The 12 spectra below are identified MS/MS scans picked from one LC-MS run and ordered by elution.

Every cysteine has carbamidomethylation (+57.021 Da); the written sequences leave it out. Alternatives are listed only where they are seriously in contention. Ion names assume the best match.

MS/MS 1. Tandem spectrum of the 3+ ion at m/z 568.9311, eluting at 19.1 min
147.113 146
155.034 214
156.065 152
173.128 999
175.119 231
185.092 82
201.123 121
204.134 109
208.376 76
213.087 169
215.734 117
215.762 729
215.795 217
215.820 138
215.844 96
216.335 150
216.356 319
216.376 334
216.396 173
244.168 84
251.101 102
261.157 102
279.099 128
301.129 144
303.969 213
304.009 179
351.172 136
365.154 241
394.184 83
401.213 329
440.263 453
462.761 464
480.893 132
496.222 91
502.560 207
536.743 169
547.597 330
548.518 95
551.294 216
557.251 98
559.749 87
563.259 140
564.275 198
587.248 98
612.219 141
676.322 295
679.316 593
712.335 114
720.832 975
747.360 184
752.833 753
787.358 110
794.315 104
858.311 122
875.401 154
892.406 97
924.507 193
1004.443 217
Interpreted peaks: 173.13 is a2 | 720.83 is y12-CH4SO 2+ | 752.83 is y12 2+ | 679.32 is y11 2+ | 547.60 is precursor-CH4SO 3+ | 401.21 is y3 | 175.12 is y1 | 1004.44 is b9 | 564.28 is y4 | 563.26 is precursor-NH3 3+ | 351.17 is y5 2+ | 201.12 is b2
Proposed sequence: SIM[Oxidation]GEREGQHYPER
Match probability: 90%
Precursor error: +1.7 ppm
Intensity explained: 38%

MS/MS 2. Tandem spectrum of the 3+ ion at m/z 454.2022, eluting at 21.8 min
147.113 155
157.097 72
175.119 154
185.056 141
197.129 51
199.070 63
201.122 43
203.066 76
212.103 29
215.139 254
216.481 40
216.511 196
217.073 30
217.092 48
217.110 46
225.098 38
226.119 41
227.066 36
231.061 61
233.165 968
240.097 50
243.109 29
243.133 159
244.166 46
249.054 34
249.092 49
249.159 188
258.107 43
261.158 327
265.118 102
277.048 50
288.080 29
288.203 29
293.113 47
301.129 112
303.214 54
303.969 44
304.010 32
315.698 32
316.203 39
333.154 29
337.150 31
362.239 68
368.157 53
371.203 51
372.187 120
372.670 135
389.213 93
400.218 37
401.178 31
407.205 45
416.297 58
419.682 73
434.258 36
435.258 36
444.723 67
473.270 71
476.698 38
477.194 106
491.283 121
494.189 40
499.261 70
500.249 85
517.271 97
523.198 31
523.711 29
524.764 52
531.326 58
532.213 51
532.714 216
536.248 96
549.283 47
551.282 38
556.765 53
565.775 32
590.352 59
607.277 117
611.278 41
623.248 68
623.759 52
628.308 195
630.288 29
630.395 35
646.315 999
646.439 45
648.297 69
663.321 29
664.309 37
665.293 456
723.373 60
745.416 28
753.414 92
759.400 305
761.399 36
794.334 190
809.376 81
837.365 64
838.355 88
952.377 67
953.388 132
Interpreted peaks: 147.11 is y1 | 491.28 is y4 | 753.41 is y6 | 203.07 is a2 | 473.27 is y4-H2O | 362.24 is y3 | 231.06 is b2 | 590.35 is y5 | 556.77 is y9-H2O 2+ | 565.78 is y9 2+
Proposed sequence: DDETM[Oxidation]YVESKK
Match probability: 90%
Precursor error: -1.2 ppm
Intensity explained: 8%
Further peaks fit a co-eluting peptide: FLEQQNK, charge 2, m/z 453.74; its peaks: 261.16 is b2 | 389.21 is y3 | 517.27 is y4 | 646.32 is y5 | 759.40 is y6

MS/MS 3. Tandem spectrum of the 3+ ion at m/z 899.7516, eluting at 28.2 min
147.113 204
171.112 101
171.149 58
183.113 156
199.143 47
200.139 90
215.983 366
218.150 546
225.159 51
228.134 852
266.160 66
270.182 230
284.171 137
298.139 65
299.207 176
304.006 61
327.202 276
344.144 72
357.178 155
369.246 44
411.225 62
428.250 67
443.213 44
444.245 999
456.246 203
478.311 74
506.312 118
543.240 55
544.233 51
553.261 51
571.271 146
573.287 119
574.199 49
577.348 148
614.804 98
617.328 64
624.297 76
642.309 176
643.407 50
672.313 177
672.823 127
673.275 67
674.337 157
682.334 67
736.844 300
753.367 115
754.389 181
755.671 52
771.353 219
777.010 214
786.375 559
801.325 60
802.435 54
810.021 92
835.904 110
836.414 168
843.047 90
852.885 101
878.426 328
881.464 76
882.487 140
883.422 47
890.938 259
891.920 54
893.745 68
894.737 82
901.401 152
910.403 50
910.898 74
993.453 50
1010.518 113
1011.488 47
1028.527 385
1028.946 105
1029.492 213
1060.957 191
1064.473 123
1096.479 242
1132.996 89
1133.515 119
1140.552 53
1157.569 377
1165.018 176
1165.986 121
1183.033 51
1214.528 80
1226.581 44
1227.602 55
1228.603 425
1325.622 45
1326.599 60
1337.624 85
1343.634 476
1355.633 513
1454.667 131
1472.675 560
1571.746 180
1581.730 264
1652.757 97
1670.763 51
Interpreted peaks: 878.43 is b9 | 1581.73 is b16 | 1096.48 is y22 2+ | 270.18 is b3 | 1060.96 is y21 2+ | 1165.02 is y23 2+ | 901.40 is y18-H2O 2+ | 577.35 is b6 | 672.82 is y14 2+ | 1064.47 is y22-CH4SO 2+ | 506.31 is b5 | 171.11 is b2 | 852.89 is y17 2+ | 843.05 is y25 3+ | 1214.53 is y24 2+ | 478.31 is a5 | 910.90 is y18 2+ 13C | 893.75 is precursor-H2O 3+ | 1326.60 is y14-H2O | 910.40 is y18 2+ | 993.45 is b10 | 369.25 is b4
Proposed sequence: AVVVHAGEDDM[Oxidation]GRGGNQASLENGNAGR
Match probability: 90%
Precursor error: +0.3 ppm
Intensity explained: 18%
Further peaks fit a co-eluting peptide: GAVVEDAEEPKTEPEAK, charge 2, m/z 899.94; its peaks: 147.11 is y1 | 218.15 is y2 | 228.13 is b3 | 327.20 is b4 | 444.25 is y4 | 456.25 is b5 | 571.27 is b6 | 573.29 is y5 | 642.31 is b7 | 674.34 is y6 | 771.35 is b8 | 802.44 is y7 | 1028.53 is y9 | 1157.57 is y10 | 1228.60 is y11 | 1343.63 is y12 | 1355.63 is b13 | 1472.68 is y13 | 1571.75 is y14 | 1652.76 is b16

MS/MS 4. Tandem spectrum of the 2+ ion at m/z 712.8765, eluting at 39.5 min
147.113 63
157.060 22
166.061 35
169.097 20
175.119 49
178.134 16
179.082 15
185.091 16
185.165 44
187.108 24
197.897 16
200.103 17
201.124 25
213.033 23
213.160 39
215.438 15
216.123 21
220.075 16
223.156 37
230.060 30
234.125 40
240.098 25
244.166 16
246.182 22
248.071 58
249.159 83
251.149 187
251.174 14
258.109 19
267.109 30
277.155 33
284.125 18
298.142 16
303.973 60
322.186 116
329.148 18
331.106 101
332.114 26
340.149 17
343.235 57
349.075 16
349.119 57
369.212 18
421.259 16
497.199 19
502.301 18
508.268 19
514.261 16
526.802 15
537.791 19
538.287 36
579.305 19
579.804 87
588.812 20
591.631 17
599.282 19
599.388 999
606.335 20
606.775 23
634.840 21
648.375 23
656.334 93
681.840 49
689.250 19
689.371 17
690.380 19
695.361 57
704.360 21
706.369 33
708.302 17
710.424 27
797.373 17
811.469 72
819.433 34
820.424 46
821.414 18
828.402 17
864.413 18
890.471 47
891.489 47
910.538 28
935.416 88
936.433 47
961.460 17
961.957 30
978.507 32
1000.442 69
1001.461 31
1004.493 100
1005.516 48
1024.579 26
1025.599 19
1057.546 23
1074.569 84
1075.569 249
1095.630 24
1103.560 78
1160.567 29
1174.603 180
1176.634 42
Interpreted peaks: 251.15 is b2 | 1174.60 is y11 | 322.19 is b3 | 1004.49 is y9 | 656.33 is y12 2+ | 1103.56 is y10 | 175.12 is y1 | 890.47 is y8 | 223.16 is a2 | 819.43 is y7 | 704.36 is precursor-NH3 2+ | 606.34 is b6 | 690.38 is y6 | 864.41 is b8 | 421.26 is b4
Proposed sequence: LHAVNAEESSVLR
Match probability: 99%
Precursor error: -2.5 ppm
Intensity explained: 21%

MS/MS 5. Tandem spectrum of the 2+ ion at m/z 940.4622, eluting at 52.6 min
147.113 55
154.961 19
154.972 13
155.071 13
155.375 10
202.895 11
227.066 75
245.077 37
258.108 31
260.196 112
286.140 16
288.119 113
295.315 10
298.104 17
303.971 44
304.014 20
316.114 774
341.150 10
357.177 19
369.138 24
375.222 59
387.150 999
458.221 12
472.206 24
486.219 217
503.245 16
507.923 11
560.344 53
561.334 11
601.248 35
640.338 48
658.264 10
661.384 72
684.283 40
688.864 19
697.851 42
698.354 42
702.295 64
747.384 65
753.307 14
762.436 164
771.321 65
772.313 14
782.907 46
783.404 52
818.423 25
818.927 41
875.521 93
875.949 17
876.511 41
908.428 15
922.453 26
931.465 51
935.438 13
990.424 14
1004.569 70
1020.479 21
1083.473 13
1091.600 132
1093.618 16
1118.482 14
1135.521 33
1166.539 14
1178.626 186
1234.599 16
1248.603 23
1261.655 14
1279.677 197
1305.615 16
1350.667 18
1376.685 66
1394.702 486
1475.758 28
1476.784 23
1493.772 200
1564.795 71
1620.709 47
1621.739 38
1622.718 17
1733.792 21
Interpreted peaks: 387.15 is b4 | 316.11 is b3 | 1394.70 is y12 | 486.22 is b5 | 1493.77 is y13 | 288.12 is a3 | 260.20 is y2 | 1564.80 is y14 | 1376.69 is y12-H2O | 747.38 is y13 2+ | 147.11 is y1 | 783.40 is y14 2+ 13C | 931.47 is precursor-H2O 2+ | 1620.71 is b15 | 782.91 is y14 2+ | 698.35 is y12 2+ 13C | 697.85 is y12 2+ | 258.11 is internal-GEA | 1475.76 is y13-H2O | 369.14 is b4-H2O | 1733.79 is b16 | 357.18 is internal-GEAV | 298.10 is b3-H2O | 875.95 is y16 2+ | 458.22 is a5
Proposed sequence: EGEAVEAIVEESETFIK
Match probability: 90%
Precursor error: -0.0 ppm
Intensity explained: 63%

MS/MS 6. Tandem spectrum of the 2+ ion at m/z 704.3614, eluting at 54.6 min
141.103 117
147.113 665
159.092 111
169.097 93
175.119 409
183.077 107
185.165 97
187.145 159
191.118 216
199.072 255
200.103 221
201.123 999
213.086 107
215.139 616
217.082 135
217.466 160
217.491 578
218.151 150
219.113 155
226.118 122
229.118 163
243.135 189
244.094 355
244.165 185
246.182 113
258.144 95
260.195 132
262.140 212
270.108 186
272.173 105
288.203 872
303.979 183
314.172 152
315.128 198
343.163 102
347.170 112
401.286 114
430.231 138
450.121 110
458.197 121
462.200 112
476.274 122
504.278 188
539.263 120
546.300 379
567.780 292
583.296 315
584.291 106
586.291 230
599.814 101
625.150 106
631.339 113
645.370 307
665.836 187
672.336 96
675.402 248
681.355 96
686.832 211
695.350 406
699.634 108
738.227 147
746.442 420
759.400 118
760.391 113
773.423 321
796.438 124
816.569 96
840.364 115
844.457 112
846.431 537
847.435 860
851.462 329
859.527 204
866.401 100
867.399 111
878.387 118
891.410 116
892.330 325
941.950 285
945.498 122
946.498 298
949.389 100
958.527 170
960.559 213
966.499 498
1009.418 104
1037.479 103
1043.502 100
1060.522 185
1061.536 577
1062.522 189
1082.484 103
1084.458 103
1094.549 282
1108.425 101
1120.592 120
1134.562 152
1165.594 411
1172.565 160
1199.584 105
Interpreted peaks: 147.11 is y1 | 746.44 is y8 | 695.35 is precursor-H2O 2+ | 199.07 is b2-H2O | 675.40 is y7 | 859.53 is y9 | 270.11 is b3-H2O | 217.08 is b2 | 1120.59 is y11 | 246.18 is y2
Proposed sequence: DTACTIAATASVVK
Match probability: 90%
Precursor error: +0.5 ppm
Intensity explained: 13%

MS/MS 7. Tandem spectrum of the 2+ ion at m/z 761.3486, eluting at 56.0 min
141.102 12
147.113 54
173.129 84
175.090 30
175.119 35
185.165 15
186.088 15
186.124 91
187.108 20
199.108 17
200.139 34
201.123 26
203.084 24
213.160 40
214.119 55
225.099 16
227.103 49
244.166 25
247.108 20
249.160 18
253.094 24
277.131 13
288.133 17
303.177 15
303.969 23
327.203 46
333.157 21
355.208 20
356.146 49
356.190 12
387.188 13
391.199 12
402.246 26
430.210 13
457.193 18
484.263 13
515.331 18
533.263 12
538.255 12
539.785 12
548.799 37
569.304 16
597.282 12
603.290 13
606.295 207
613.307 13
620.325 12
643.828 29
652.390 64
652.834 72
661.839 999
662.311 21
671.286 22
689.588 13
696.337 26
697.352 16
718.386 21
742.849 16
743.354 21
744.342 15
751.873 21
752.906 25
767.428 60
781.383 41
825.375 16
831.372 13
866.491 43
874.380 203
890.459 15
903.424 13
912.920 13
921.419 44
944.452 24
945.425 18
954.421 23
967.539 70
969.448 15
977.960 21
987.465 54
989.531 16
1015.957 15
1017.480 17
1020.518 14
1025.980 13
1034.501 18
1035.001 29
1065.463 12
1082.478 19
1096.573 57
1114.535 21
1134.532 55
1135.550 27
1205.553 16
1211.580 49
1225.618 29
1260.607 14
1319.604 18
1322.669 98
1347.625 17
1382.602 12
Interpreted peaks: 874.38 is y7 | 1134.53 is y9 | 987.47 is y8 | 147.11 is y1 | 175.09 is a2 | 203.08 is b2 | 662.31 is y5 | 1319.60 is y11 | 969.45 is y8-H2O | 387.19 is y3-NH3 | 533.26 is y4
Proposed sequence: AMGQFLPDEEQEK
Match probability: 90%
Precursor error: +0.6 ppm
Intensity explained: 12%

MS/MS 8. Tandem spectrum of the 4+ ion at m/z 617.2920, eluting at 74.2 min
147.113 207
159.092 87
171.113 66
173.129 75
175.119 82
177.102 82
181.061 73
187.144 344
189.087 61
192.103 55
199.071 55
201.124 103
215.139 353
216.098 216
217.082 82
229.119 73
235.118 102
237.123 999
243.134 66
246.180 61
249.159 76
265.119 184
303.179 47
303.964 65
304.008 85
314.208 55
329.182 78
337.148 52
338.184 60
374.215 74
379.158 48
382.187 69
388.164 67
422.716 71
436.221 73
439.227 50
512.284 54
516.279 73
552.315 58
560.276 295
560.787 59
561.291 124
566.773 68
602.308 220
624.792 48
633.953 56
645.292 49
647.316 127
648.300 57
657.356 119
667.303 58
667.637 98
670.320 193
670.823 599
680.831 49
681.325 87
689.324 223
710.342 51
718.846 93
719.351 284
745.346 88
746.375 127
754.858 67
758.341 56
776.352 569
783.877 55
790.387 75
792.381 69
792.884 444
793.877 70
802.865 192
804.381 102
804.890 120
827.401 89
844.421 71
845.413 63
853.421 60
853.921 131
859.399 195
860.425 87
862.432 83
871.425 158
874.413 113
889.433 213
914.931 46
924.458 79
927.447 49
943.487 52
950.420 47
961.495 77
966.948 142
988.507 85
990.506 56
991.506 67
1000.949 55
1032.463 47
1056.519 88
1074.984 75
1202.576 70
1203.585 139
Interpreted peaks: 147.11 is y1 | 859.40 is y14 2+ | 802.87 is y13 2+ | 966.95 is y16 2+ | 745.35 is y12 2+ | 862.43 is b8 | 1074.98 is y18 2+ | 844.42 is b8-H2O | 566.77 is y9 2+ | 171.11 is b2 | 845.41 is b8-NH3 | 680.83 is y11 2+ | 914.93 is y15-NH3 2+
Proposed sequence: LGFSESQIDEIDHDYERDGLK
Match probability: 90%
Precursor error: +1.7 ppm
Intensity explained: 11%

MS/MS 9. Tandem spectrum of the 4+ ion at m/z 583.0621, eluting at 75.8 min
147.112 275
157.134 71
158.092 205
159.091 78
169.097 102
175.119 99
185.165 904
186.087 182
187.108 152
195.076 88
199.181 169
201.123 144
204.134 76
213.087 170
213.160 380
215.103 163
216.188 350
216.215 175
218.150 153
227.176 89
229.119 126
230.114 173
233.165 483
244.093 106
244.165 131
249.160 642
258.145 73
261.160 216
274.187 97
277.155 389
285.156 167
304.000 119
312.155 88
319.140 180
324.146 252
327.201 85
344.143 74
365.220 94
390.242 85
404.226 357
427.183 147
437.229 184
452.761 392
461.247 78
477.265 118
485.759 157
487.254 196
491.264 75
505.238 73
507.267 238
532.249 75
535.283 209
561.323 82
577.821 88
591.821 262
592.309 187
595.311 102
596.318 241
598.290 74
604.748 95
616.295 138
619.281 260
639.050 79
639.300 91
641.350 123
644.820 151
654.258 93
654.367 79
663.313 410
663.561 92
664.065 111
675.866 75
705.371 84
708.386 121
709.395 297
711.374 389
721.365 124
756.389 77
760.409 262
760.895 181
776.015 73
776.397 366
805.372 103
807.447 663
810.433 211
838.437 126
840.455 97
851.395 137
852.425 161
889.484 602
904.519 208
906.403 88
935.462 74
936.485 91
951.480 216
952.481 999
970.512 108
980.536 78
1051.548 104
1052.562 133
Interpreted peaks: 889.48 is b9-H2O | 711.37 is b7 | 147.11 is y1 | 760.41 is y13 2+ | 596.32 is y10-NH3 2+ | 507.27 is y13 3+ | 810.43 is b8 | 852.43 is y7 | 365.22 is b4-NH3 | 654.37 is y11 2+ | 980.54 is y8 | 159.09 is immonium W
Proposed sequence: GPKVDVDVPDVDIKGPDWHLK
Match probability: 90%
Precursor error: +3.4 ppm
Intensity explained: 14%

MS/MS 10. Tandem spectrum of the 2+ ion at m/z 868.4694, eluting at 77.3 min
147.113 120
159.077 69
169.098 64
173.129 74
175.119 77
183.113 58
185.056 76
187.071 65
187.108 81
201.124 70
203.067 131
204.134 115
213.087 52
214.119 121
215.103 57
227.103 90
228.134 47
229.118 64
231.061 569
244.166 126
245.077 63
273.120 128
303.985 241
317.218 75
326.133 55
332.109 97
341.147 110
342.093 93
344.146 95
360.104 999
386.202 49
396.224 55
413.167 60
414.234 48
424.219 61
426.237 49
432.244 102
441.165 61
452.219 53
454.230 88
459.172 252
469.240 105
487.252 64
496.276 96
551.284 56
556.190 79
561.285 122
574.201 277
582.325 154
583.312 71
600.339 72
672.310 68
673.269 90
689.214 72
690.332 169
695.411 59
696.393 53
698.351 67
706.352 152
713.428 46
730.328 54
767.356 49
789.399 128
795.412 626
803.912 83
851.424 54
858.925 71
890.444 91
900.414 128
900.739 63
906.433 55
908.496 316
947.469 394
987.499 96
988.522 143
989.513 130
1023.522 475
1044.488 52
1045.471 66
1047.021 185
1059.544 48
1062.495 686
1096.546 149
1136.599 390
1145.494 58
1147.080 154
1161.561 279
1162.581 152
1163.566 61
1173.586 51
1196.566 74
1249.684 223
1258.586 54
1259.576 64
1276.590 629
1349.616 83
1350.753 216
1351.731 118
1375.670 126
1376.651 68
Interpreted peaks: 795.41 is y7 | 1023.52 is y9 | 1136.60 is y10 | 908.50 is y8 | 1249.68 is y11 | 1350.75 is y12 | 582.33 is b6-H2O | 273.12 is b3 | 469.24 is b5-H2O | 175.12 is y1 | 600.34 is b6 | 583.31 is b6-NH3 | 159.08 is b2 | 698.35 is y6 | 487.25 is b5 | 695.41 is b7-H2O | 696.39 is b7-NH3 | 386.20 is b4 | 713.43 is b7
Proposed sequence: GTNLTLIDLPGHESLR
Match probability: 99%
Precursor error: -1.3 ppm
Intensity explained: 24%

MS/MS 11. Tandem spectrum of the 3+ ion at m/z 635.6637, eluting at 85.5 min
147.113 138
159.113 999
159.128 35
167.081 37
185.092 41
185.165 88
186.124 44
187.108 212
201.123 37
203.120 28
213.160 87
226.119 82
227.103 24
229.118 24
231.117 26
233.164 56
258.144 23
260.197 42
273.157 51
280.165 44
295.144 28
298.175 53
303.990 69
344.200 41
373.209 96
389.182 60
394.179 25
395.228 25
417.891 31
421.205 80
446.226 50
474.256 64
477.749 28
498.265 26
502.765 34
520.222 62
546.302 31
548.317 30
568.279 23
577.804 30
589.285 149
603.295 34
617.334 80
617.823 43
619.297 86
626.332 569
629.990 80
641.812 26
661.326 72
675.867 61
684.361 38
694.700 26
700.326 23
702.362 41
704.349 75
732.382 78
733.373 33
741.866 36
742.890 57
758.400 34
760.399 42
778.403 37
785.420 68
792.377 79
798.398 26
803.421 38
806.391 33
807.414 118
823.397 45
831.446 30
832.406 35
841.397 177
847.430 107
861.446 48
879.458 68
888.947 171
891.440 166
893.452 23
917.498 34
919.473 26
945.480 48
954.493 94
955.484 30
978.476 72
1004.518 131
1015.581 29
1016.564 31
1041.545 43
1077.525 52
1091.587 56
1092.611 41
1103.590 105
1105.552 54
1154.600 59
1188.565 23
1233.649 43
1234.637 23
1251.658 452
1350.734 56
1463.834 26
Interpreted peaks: 888.95 is y15 2+ | 147.11 is y1 | 807.41 is y14 2+ | 954.49 is y8-H2O | 421.21 is b3 | 629.99 is precursor-NH3 3+ | 742.89 is y13 2+ | 823.40 is b14 2+ | 260.20 is y2 | 741.87 is b13 2+ | 955.48 is y8-NH3 | 477.75 is y8-H2O 2+ | 641.81 is b11 2+ | 798.40 is y14-H2O 2+ | 568.28 is b10 2+
Proposed sequence: KYEGGRELSDFISYLK
Match probability: 90%
Precursor error: +0.7 ppm
Intensity explained: 13%

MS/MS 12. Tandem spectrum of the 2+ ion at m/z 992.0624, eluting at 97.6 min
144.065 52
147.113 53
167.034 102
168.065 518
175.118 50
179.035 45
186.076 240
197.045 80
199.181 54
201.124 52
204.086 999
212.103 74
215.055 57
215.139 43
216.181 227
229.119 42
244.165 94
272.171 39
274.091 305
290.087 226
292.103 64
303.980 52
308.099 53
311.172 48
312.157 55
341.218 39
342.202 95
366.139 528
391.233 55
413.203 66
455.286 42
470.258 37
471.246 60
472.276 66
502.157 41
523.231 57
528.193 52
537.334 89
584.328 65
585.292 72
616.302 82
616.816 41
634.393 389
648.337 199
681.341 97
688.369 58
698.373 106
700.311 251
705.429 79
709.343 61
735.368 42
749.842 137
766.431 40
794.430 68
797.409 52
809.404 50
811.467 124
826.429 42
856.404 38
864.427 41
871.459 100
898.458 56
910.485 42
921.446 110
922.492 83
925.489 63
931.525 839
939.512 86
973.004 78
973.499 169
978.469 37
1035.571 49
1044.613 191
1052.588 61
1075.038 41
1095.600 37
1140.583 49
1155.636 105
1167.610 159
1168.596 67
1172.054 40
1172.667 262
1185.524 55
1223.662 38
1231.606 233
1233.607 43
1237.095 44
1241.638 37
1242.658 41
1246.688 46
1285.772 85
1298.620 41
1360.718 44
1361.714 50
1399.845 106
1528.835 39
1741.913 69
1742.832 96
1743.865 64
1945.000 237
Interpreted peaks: 931.53 is y9 | 634.39 is y6 | 1172.67 is y11 | 1044.61 is y10 | 698.37 is b6 | 1155.64 is y11-NH3 | 681.34 is b6-NH3 | 342.20 is b3 | 244.17 is y2 | 537.33 is y5 | 939.51 is b8 | 922.49 is b8-NH3 | 705.43 is y7 | 794.43 is b7-NH3 | 584.33 is b5 | 1052.59 is b9 | 471.25 is internal-LDLE | 391.23 is internal-PPPV | 199.18 is a2 | 147.11 is y1 | 1035.57 is b9-NH3 | 455.29 is b4 | 1528.84 is y14 | 470.26 is internal-LENI
Proposed sequence: LLDLENIQIPEAPPPVPK
Match probability: 99%
Precursor error: +0.7 ppm
Intensity explained: 28%

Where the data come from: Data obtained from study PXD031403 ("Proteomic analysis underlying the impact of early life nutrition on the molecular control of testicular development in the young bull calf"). Species sampled: Bos taurus. Recorded for this sample: material: testes parenchyma. Digestion protease: trypsin. The measurements used Q Exactive as the mass spectrometer and HCD for fragmentation.